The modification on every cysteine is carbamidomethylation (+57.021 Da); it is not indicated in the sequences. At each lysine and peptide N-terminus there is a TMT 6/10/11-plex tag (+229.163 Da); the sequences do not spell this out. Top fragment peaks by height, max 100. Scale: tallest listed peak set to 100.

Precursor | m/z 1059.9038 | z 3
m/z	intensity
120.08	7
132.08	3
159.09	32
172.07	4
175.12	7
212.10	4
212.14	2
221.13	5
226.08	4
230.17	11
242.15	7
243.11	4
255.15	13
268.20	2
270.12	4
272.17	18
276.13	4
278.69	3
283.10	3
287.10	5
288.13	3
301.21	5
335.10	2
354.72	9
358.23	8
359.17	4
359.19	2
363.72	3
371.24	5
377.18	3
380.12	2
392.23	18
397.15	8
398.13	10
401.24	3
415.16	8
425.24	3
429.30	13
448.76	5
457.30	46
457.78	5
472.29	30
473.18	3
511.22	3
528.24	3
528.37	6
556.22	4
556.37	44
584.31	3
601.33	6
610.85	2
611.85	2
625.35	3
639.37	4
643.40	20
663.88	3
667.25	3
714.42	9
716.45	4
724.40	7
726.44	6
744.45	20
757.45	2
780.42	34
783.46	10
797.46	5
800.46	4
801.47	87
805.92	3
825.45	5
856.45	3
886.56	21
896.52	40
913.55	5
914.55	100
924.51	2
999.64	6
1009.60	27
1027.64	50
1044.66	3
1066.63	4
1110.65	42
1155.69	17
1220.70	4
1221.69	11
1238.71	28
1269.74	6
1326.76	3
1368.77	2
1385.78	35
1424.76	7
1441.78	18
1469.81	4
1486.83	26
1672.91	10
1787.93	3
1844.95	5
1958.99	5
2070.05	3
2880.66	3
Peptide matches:
- AGVVSTGLIQNGDWTFQTLVM(+15.99)LETVPR [high, 90%]
Bonds covered: 19 of 26
Order not fixed by the main ion series: W14-M21
Annotation:
immonium F 120.08
immonium W 159.09
int. NG 172.07
y1 175.12
intact tag 230.17
int. IQ 242.15
int. QN 243.11
y2-NH3 255.15
int. WT-H2O 270.12
y2 272.17
int. FQ 276.13
int. NGD 287.10
int. WT 288.13
b1 301.21
b2 358.23
int. TFQ-H2O 359.17
int. STGL 359.19
y3 371.24
int. TFQ 377.18
int. QNGD 415.16
a3 429.30
b3 457.30
y4 472.29
int. NGDW 473.18
a4 528.37
b4 556.37
y5-NH3 584.31
y5 601.33
b5 643.40
y6 714.42
a6 716.45
b6-H2O 726.44
b6 744.45
b7-H2O 783.46
b7 801.47
a8 886.56
y8-CH4SO 896.52
b8 914.55
a9 999.64
y9-CH4SO 1009.60
b9 1027.64
y10-CH4SO 1110.65
b10 1155.69
y11-CH4SO 1238.71
b11 1269.74
b12 1326.76
y12-CH4SO 1385.78
b13-NH3 1424.76
b13 1441.78
y13-CH4SO 1486.83
y14-CH4SO 1672.91
y15-CH4SO 1787.93
y16-CH4SO 1844.95
y17-CH4SO 1958.99

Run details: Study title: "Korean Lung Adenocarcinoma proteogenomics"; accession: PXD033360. Sample organism: Homo sapiens. Proteins were proteolysed with trypsin. The instrument was Q Exactive, and the fragmentation method was HCD.